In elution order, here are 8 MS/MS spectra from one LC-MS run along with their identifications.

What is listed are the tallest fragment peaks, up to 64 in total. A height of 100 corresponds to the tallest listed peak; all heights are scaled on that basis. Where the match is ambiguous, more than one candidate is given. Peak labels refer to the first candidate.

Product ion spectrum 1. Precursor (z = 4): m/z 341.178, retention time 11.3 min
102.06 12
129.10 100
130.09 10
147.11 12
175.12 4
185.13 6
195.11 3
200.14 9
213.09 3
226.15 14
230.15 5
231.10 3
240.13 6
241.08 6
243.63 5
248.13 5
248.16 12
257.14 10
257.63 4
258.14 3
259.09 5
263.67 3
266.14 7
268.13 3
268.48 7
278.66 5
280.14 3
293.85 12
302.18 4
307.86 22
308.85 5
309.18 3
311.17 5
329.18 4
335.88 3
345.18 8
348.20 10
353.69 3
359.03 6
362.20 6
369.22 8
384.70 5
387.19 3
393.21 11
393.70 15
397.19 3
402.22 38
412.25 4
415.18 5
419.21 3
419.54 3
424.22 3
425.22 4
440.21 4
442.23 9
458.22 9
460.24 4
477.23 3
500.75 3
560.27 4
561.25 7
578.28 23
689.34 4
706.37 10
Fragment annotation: 147.11 y1 +K | 248.16 y2 +T | 362.20 y3 +N | 477.23 y4 +D | 578.28 y5 +T | 706.37 y6 +K | 353.69 y6++ | 402.22 y7++ +P | 268.48 y7+++ | 345.18 y9+++ +ET | 200.14 b2 +AK | 329.18 b3 +E | 458.22 b4 +E | 280.14 b5++ +T | 500.75 b9++ | 129.10 y1-H2O | 130.09 y1-NH3 | 230.15 y2-H2O | 560.27 y5-H2O | 561.25 y5-NH3 | 689.34 y6-NH3 | 393.21 y7-H2O++ | 393.70 y7-NH3++ | 311.17 b3-H2O | 440.21 b4-H2O | 387.19 internal KEE | 442.23 internal PKTD | 102.06 Imm-E
Best candidate: AKEETPKTDNTK - 99%
Mods: none
Bonds covered: 10 of 11
From protein: E3 ubiquitin-protein ligase RBBP6 (RBBP6, Q7Z6E9)

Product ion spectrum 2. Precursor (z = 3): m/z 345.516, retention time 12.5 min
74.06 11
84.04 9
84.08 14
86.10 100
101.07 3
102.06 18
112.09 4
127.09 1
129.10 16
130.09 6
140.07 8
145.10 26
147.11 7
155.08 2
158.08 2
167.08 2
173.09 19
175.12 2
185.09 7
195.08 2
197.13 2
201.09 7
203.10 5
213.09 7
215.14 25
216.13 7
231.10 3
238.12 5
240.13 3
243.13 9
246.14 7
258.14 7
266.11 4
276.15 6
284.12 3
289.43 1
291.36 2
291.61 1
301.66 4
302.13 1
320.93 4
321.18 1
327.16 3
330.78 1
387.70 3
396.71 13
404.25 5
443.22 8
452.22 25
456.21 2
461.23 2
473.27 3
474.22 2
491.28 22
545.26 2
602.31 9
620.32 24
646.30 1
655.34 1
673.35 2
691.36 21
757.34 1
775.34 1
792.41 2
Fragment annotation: 147.11 y1 +K | 74.06 y1++ | 276.15 y2 +E | 404.25 y3 +K | 491.28 y4 +S | 246.14 y4++ | 620.32 y5 +E | 691.36 y6 +A | 792.41 y7 +T | 396.71 y7++ | 461.23 y8++ +E | 243.13 b2 +LE | 129.10 y1-H2O | 130.09 y1-NH3 | 258.14 y2-H2O | 473.27 y4-H2O | 602.31 y5-H2O | 301.66 y5-H2O++ | 673.35 y6-H2O | 387.70 y7-H2O++ | 452.22 y8-H2O++ | 215.14 a2 | 145.10 internal TA-CO | 155.08 internal TA-H2O | 173.09 internal TA | 201.09 internal AE | 203.10 internal ET-CO | 213.09 internal ET-H2O | 216.13 internal SK | 231.10 internal ET | 284.12 internal ETA-H2O | 302.13 internal ETA | 474.22 internal ESKE | 84.04 Imm-E-H2O | 84.08 Imm-K-NH3 | 86.10 Imm-L/I | 102.06 Imm-E
Best candidate: LETAESKEK - 99%
Mods: none
Bonds covered: 8 of 8
From protein: Serine/arginine repetitive matrix protein 2 (SRRM2, Q9UQ35)

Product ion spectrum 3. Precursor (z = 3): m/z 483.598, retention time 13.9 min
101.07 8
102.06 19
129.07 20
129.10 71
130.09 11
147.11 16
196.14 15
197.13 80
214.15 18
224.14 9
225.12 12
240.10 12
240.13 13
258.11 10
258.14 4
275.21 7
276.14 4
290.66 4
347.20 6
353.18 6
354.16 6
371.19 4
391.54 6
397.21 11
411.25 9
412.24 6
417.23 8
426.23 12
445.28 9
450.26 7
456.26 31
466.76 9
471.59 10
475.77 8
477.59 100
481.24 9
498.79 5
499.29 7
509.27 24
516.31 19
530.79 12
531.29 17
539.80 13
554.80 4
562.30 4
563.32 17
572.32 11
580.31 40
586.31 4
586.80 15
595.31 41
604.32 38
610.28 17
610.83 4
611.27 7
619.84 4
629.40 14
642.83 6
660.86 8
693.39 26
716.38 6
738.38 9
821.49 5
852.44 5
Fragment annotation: 147.11 y1 +K | 275.21 y2 +K | 509.27 y4 +SM(+15.99) | 580.31 y5 +A | 290.66 y5++ | 693.39 y6 +L | 347.20 y6++ | 821.49 y7 +K | 411.25 y7++ | 475.77 y8++ +E | 539.80 y9++ +Q | 604.32 y10++ +E | 660.86 y11++ +I | 371.19 b3 +QIE | 129.10 y1-H2O | 130.09 y1-NH3 | 445.28 y4-CH4SO | 516.31 y5-CH4SO | 562.30 y5-H2O | 629.40 y6-CH4SO | 466.76 y8-H2O++ | 530.79 y9-H2O++ | 531.29 y9-NH3++ | 572.32 y10-CH4SO++ | 595.31 y10-H2O++ | 224.14 b2-H2O | 225.12 b2-NH3 | 353.18 b3-H2O | 354.16 b3-NH3 | 481.24 b4-H2O | 610.28 b5-H2O | 611.27 b5-NH3 | 738.38 b6-H2O | 852.44 b7-NH3 | 426.23 b7-H2O++ | 642.83 b11-H2O++ | 101.07 a1 | 214.15 a2 | 477.59 p-H2O+++ | 240.10 internal EQ-H2O | 240.13 internal EK-H2O | 258.11 internal EQ | 258.14 internal EK | 276.14 internal M(+15.99)K | 499.29 internal QEKL | 102.06 Imm-E
Best candidate: QIEQEKLASM(+15.99)KK - 99%
Mods: oxidation on M10
Bonds covered: 10 of 11
From protein: Serine/arginine repetitive matrix protein 1 (SRRM1, Q8IYB3)

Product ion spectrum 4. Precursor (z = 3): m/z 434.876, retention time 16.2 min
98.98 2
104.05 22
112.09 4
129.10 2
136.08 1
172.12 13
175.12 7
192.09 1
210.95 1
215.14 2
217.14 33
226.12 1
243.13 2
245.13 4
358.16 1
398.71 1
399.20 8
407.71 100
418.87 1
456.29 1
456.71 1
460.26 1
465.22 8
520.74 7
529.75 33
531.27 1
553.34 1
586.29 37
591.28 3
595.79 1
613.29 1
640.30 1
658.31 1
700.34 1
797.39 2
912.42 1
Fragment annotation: 175.12 y1 +R | 460.26 y3 +RE | 407.71 y6++ +PQE | 465.22 y7++ +D | 529.75 y8++ +E | 586.29 y9++ +L | 245.13 b2 +ML | 700.34 y5-NH3 | 797.39 y6-NH3 | 398.71 y6-H2O++ | 399.20 y6-NH3++ | 912.42 y7-NH3 | 456.71 y7-NH3++ | 520.74 y8-H2O++ | 217.14 a2 | 215.14 internal LE-CO | 226.12 internal PQ | 243.13 internal LE | 358.16 internal LED | 640.30 internal PQERE | 104.05 Imm-M | 112.09 Imm-R-NH3
Best candidate: MLEDPQERER - 99%
Mods: none
Bonds covered: 6 of 9
From protein: Probable ATP-dependent RNA helicase DDX23 (DDX23, Q9BUQ8)

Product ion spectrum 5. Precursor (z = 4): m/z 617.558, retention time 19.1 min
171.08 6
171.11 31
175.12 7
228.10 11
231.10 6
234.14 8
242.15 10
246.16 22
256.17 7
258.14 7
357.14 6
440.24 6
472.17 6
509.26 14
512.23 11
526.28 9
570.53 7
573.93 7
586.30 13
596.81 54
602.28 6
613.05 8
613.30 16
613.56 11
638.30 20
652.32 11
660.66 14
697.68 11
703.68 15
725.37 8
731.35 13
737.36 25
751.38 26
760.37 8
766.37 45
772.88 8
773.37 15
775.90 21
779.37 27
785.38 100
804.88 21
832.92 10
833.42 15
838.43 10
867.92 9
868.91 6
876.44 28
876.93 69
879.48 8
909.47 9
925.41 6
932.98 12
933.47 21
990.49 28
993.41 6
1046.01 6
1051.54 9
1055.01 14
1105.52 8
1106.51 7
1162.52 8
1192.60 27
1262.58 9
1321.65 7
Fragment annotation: 234.14 y2 +SK | 509.26 y5 +STS | 638.30 y6 +E | 751.38 y7 +L | 879.48 y8 +K | 440.24 y8++ | 1192.60 y11 +PSE | 596.81 y11++ | 1321.65 y12 +E | 725.37 y13++ +K | 775.90 y14++ +T | 833.42 y15++ +N(+0.98) | 876.93 y16++ +S | 933.47 y17++ +I | 990.49 y18++ +N | 660.66 y18+++ | 1055.01 y19++ +E | 703.68 y19+++ | 737.36 y20+++ +T | 766.37 y21+++ +S | 785.38 y22+++ +G | 171.11 b2 +IG | 258.14 b3 +S | 602.28 b6 +TEN | 652.32 y12-H2O++ | 867.92 y16-H2O++ | 1046.01 y19-H2O++ | 613.05 p-H2O++++ | 613.30 p-NH3++++ | 231.10 internal TE | 613.56 p-NH3++++ iso1
Best candidate: IGSTENISN(+0.98)TKEPSEKLESTSSK - 90%; or IGSTEN(+0.98)ISNTKEPSEKLESTSSK - 10%
The fragments leave the site open.
Mods: deamidation on N9
Bonds covered: 17 of 22
From protein: E3 ubiquitin-protein ligase RBBP6 (RBBP6, Q7Z6E9)

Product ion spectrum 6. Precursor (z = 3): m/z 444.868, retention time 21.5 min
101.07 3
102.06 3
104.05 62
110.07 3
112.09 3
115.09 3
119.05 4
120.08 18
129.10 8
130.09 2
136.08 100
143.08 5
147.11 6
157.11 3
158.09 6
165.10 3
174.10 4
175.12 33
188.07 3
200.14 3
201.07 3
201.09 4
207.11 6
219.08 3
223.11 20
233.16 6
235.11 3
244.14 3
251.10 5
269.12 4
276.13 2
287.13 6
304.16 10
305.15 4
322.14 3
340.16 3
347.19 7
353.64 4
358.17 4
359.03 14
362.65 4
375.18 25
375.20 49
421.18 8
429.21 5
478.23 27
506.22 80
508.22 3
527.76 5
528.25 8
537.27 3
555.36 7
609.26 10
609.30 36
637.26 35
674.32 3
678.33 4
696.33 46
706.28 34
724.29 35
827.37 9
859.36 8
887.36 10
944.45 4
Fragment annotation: 175.12 y1 +R | 304.16 y2 +E | 375.20 y3 +A | 609.30 y5 +YA | 305.15 y5++ | 696.33 y6 +S | 827.37 y7 +M | 244.14 b2 +RS | 375.18 b3 +M | 506.22 b4 +M | 637.26 b5 +M | 724.29 b6 +S | 362.65 b6++ | 887.36 b7 +Y | 157.11 y1-H2O | 158.09 y1-NH3 | 287.13 y2-NH3 | 358.17 y3-NH3 | 429.21 y4-NH3 | 706.28 b6-H2O | 353.64 b6-H2O++ | 347.19 a3 | 478.23 a4 | 609.26 a5 | 859.36 a7 | 115.09 internal AA-CO | 143.08 internal AA | 201.07 internal SM-H2O | 201.09 internal AE | 207.11 internal YA-CO | 219.08 internal SM | 223.11 internal SY-CO | 235.11 internal YA | 251.10 internal SY | 322.14 internal SYA | 102.06 Imm-E | 104.05 Imm-M | 112.09 Imm-R-NH3 | 136.08 Imm-Y
Best candidate: RSMMMSYAAER - 99%
Mods: none
Bonds covered: 9 of 10
From protein: Protein SON (SON, P18583)

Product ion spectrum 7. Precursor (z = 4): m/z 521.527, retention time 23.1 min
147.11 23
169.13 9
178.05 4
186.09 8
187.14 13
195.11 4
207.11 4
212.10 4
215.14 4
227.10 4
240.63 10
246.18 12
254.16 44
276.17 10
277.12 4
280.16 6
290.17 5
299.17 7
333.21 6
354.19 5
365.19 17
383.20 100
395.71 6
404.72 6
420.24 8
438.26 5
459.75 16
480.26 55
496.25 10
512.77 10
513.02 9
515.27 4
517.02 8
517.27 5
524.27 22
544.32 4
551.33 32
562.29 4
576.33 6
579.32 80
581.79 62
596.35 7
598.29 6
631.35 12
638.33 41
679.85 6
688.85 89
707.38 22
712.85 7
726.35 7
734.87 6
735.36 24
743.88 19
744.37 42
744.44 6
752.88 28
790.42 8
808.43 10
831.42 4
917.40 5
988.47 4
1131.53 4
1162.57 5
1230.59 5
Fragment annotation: 147.11 y1 +K | 246.18 y2 +V | 333.21 y3 +S | 420.24 y4 +S | 576.33 y6 +GV | 459.75 y9++ +ARD | 524.27 y10++ +E | 1162.57 y11 +D | 581.79 y11++ | 638.33 y12++ +L | 688.85 y13++ +T | 752.88 y14++ +Q | 254.16 b2 +RP | 383.20 b3 +E | 480.26 b4 +P | 240.63 b4++ | 579.32 b5 +V | 290.17 b5++ | 707.38 b6 +Q | 354.19 b6++ | 808.43 b7 +T | 404.72 b7++ | 515.27 y10-H2O++ | 679.85 y13-H2O++ | 743.88 y14-H2O++ | 744.37 y14-NH3++ | 365.19 b3-H2O | 790.42 b7-H2O | 395.71 b7-H2O++ | 551.33 a5 | 517.02 p-H2O++++ | 517.27 p-NH3++++ | 187.14 internal TL-CO | 215.14 internal TL | 227.10 internal PE
Best candidate: RPEPVQTLDEARDGVSSVK - 99%
Mods: none
Bonds covered: 14 of 18
From protein: WD repeat domain-containing protein 83 (WDR83, Q9BRX9)

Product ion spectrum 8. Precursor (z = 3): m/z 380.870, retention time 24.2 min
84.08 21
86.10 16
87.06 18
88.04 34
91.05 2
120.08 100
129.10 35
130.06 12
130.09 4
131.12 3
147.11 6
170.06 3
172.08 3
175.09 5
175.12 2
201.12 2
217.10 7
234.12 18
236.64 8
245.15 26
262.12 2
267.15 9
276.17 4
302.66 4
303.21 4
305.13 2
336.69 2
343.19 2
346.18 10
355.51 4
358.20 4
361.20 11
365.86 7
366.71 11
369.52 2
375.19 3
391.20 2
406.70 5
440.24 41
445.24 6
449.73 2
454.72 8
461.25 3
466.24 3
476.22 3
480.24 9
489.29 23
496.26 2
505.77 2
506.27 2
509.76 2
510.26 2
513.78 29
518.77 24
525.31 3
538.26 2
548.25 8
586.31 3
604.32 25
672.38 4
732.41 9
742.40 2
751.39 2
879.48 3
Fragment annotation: 147.11 y1 +K | 303.21 y2 +R | 489.29 y3 +W | 245.15 y3++ | 604.32 y4 +D | 302.66 y4++ | 732.41 y5 +K | 366.71 y5++ | 879.48 y6 +F | 440.24 y6++ | 513.78 y7++ +F | 262.12 b2 +NF | 129.10 y1-H2O | 130.09 y1-NH3 | 236.64 y3-NH3++ | 586.31 y4-H2O | 358.20 y5-NH3++ | 87.06 a1 | 234.12 a2 | 375.19 p-NH3+++ | 276.17 internal FK | 343.19 internal WR | 391.20 internal FKD | 538.26 internal FFKD | 84.08 Imm-K-NH3 | 88.04 Imm-D | 120.08 Imm-F
Best candidate: NFFKDWRK - 99%
Mods: none
Bonds covered: 7 of 7
From protein: DNA topoisomerase 1 (TOP1, P11387)

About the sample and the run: The material is from Homo sapiens. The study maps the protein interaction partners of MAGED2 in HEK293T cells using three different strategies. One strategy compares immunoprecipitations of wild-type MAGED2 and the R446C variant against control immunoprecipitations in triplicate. Experimental condition: strain: HEK293T; material: cells. The peptides result from digestion with trypsin. Frag. method: HCD.